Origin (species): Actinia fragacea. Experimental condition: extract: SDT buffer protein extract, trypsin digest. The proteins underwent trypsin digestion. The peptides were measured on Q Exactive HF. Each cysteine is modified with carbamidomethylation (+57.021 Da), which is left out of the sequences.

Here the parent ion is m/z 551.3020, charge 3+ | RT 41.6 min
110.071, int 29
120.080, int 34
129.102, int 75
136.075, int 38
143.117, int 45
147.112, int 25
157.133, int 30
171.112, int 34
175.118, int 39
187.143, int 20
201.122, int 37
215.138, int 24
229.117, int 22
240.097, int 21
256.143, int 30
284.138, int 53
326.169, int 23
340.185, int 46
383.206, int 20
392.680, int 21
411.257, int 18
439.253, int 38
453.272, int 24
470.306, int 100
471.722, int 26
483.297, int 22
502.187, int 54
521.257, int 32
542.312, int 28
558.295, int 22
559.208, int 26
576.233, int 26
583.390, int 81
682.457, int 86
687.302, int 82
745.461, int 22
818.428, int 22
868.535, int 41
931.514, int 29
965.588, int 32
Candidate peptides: {"RDDDGKPWVLPVVR": 0.99}
Error: -0.0 ppm; Intensity explained: 41%; Bond coverage: 8 of 13; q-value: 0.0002; Protein match: Aspartate aminotransferase (LOC116291719, A0A6P8HQA5); Location: 43-56; Peptide ends: one end was not made by the enzyme
Ions assigned:
y(1) +R: 175.118
y(4) +PVV: 470.306
y(5) +L: 583.390
y(6) +V: 682.457
y(7) +W: 868.535
y(8) +P: 965.588
y(8)(2+): 483.297
b(4): 502.187
b(5) +G: 559.208
b(6) +K: 687.302
b(7)(2+) +P: 392.680
internal PWV: 383.206